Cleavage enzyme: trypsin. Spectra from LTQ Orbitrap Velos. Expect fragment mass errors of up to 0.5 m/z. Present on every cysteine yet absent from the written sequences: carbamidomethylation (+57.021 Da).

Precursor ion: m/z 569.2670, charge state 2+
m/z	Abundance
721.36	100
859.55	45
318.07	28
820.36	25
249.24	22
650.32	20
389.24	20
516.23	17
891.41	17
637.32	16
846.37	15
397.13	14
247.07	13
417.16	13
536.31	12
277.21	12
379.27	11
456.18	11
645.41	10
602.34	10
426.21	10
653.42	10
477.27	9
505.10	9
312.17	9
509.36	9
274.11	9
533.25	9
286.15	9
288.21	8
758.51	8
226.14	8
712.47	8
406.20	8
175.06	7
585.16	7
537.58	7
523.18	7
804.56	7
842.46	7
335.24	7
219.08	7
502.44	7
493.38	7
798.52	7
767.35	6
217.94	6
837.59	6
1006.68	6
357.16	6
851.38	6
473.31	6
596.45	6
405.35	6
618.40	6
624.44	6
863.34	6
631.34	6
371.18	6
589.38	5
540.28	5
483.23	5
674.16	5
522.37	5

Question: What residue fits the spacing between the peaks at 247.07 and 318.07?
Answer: With a residue mass of 71.04, alanine (A) matches the gap of 71.00.

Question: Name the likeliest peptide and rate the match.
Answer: MDAVANMMVR
Assignment confidence: firm

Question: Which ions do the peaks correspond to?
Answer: 175.06 (y1+), 219.08 (a2+), 247.07 (b2+), 274.11 (y2+), 318.07 (b3+), 389.24 (a4+), 405.35 (y3+), 417.16 (b4+), 536.31 (y4+), 585.16 (b6-NH3+), 602.34 (b6+), 650.32 (y5+), 721.36 (y6+), 820.36 (y7+), 846.37 (b8-H2O+), 891.41 (y8+)

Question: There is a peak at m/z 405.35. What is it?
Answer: m/z 405.35 is due to y3+, that is, the last 3 residues (MVR), charge 1+.

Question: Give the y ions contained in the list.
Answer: y1, y2, y3, y4, y5, y6, y7 and y8.